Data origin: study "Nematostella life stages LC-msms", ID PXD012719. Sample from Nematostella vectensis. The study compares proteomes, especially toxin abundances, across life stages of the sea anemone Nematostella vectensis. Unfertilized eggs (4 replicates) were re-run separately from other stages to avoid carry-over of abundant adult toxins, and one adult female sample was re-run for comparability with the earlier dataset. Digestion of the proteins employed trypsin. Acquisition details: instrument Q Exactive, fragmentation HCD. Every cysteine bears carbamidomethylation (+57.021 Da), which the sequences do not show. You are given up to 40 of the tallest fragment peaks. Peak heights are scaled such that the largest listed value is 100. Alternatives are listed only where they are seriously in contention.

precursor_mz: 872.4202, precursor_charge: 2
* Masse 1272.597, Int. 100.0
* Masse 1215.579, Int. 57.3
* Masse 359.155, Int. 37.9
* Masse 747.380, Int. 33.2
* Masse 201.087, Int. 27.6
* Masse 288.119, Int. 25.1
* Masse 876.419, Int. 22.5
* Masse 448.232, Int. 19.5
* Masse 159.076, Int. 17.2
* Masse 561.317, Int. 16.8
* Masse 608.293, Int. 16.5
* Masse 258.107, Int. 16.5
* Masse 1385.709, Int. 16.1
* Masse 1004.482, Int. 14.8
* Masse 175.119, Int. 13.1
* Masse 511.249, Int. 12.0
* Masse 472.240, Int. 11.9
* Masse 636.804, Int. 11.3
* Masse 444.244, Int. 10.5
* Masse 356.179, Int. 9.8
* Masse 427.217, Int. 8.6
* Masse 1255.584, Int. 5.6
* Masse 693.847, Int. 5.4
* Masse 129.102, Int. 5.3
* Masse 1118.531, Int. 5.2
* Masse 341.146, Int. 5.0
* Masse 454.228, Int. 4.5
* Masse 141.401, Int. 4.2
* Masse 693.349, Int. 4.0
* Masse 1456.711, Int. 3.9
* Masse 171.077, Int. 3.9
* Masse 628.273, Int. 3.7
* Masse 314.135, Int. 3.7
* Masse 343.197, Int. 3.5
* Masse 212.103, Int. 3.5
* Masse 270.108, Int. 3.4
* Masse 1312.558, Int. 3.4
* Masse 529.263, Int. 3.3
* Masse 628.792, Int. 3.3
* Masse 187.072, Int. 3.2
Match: TGEALGPNQEGEICLR - medium, 80%; or TGEALGPNQEGEICIR - very low, 20%
Mass alone cannot separate the I and L versions.
Fragment annotation (best match): y11 (1272.597); y10 (1215.579); b4 (359.155); y6 (747.380); internal-EA (201.087); b3 (288.119); y7 (876.419); y3 (448.232); b2 (159.076); y4 (561.317); y10^2 (608.293); internal-QE (258.107); y8 (1004.482); y1 (175.119); b6-H2O (511.249); b5 (472.240); y11^2 (636.804); a5 (444.244); y11-NH3 (1255.584); y12^2 13C (693.847); y9 (1118.531); b4-H2O (341.146); b5-H2O (454.228); y12^2 (693.349); y13 (1456.711); internal-PN (212.103); b3-H2O (270.108); b6 (529.263); internal-GE (187.072)